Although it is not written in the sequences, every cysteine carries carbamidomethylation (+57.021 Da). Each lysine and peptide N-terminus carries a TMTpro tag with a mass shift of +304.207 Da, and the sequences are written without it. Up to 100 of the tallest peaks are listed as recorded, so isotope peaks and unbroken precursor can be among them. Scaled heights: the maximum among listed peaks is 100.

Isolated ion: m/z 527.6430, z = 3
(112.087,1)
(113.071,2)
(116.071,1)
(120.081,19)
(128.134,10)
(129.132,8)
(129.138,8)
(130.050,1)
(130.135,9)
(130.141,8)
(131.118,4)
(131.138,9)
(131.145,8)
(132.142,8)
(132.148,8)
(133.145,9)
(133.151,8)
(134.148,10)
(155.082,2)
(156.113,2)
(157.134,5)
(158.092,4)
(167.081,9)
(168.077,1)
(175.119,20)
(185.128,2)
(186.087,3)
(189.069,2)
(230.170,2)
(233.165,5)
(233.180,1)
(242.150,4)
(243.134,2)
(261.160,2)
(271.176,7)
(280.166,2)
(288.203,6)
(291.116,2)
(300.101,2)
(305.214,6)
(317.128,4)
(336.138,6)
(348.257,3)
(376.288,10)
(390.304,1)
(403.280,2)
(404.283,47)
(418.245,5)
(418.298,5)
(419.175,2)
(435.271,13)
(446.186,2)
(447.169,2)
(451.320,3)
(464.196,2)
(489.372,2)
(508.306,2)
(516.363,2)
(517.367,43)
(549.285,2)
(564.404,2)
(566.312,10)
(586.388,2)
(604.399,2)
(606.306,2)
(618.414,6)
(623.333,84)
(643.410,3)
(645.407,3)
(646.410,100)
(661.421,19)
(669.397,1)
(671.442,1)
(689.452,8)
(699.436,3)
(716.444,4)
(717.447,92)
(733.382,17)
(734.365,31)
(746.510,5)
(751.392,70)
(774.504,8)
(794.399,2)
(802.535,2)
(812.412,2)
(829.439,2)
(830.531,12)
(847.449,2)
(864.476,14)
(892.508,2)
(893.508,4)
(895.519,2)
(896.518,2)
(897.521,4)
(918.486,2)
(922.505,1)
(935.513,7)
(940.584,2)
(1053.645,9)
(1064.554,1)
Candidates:
1. VIEALQGMFIR, probability 99%
Elemental formula: C66[13C]7H122N16[15N]2O18S
Monoisotopic mass: 1579.9081 Da
Error: -0.6 ppm
Explained intensity: 84%
Protein match: HECT and RLD domain containing E3 ubiquitin protein ligase family member 1 (Herc1, A0A0G2JTT6)
Position in protein: 607-617
Species: Rattus norvegicus
Order not fixed by the main ion series: none
Fragment ions: R-NH3 immonium at 112.087, F immonium at 120.081, tag reporter at 128.134, tag reporter at 129.132, tag reporter at 129.138, tag reporter at 130.135, tag reporter at 130.141, tag reporter at 131.138, tag reporter at 131.145, tag reporter at 132.142, tag reporter at 132.148, tag reporter at 133.145, tag reporter at 133.151, tag reporter at 134.148, int(AL-CO) at 157.134, y1-NH3 at 158.092, y1 at 175.119, int(AL) at 185.128, int(QG) at 186.087, int(GM) at 189.069, int(FI-CO) at 233.165, int(LQ) at 242.150, int(IE) at 243.134, int(FI) at 261.160, y2-NH3 at 271.176, y2 at 288.203, tag ion at 305.214, int(QGM) at 317.128, int(GMF) at 336.138, a1 at 376.288, b1 at 404.283, y3-NH3 at 418.245, y3 at 435.271, int(QGMF) at 464.196, a2 at 489.372, b2 at 517.367, y4-NH3 at 549.285, y4 at 566.312, y5-NH3 at 606.306, a3 at 618.414, y5 at 623.333, b3 at 646.410, a4 at 689.452, b4-H2O at 699.436, b4 at 717.447, y6-NH3 at 734.365, y6 at 751.392, a5 at 802.535, b5 at 830.531, y7-NH3 at 847.449, y7 at 864.476, y8-NH3 at 918.486, y8 at 935.513, b6-H2O at 940.584, y9 at 1064.554

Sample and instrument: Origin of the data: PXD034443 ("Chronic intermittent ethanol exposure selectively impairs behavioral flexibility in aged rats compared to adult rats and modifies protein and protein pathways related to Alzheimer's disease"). The sample originates from Rattus norvegicus. The sample: material: hippocampus; time: aged (70 weeks old at start); tmt mix: ethanol gavage and water gavage rats; fraction: 3. The peptides come from proteins digested with trypsin. Data acquired on Q Exactive HF.